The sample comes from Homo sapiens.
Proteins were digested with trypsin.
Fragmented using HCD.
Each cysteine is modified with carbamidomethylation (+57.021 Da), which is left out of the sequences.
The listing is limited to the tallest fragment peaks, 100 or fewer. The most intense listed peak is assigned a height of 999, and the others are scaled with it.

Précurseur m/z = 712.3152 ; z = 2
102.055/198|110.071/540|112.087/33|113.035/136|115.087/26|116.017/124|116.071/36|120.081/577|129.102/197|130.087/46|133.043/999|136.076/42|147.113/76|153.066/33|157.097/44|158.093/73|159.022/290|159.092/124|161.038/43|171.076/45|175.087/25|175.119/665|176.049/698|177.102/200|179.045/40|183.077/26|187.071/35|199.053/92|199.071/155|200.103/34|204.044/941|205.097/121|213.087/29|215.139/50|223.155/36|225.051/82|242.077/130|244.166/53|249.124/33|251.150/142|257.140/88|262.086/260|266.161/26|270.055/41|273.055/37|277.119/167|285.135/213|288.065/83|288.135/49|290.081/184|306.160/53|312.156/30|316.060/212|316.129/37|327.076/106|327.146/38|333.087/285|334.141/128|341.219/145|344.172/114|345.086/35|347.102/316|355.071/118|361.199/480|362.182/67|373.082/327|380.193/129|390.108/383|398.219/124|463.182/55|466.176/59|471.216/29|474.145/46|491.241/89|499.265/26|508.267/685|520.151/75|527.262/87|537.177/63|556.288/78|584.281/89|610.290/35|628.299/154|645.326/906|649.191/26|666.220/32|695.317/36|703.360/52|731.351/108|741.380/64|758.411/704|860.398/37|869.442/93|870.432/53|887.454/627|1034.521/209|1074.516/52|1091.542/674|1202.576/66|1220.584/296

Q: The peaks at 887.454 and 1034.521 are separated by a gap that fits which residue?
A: The spacing comes out at 147.067. That corresponds to phenylalanine (F), residue mass 147.068.

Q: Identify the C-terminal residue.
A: Arginine (R)

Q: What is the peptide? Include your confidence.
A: (carb)-CEGFELHFWR
ID confidence: high, 99%
Other contenders: none close

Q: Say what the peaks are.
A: 175.119 y_1, 361.199 y_2, 508.267 y_3, 645.326 y_4, 758.411 y_5, 887.454 y_6, 1034.521 y_7, 1091.542 y_8, 1220.584 y_9, 204.044 b_1, 333.087 b_2, 390.108 b_3, 537.177 b_4, 666.220 b_5, 158.093 y_1-NH3, 344.172 y_2-NH3, 491.241 y_3-NH3, 628.299 y_4-NH3, 741.380 y_5-NH3, 869.442 y_6-H2O, 870.432 y_6-NH3, 1074.516 y_8-NH3, 1202.576 y_9-H2O, 176.049 a_1, 177.102 GF-CO internal, 187.071 EG internal, 205.097 GF internal, 223.155 LH-CO internal, 249.124 FE-CO internal, 251.150 LH internal, 257.140 HF-CO internal, 277.119 FE internal, 285.135 HF internal, 316.129 EGF-H2O internal, 334.141 EGF internal, 362.182 ELH-H2O internal, 380.193 ELH internal, 398.219 LHF internal, 463.182 EGFE internal, 471.216 HFW internal, 527.262 FELH internal, 102.055 imm E, 110.071 imm H, 112.087 imm R-NH3, 120.081 imm F, 133.043 imm C(cam), 159.092 imm W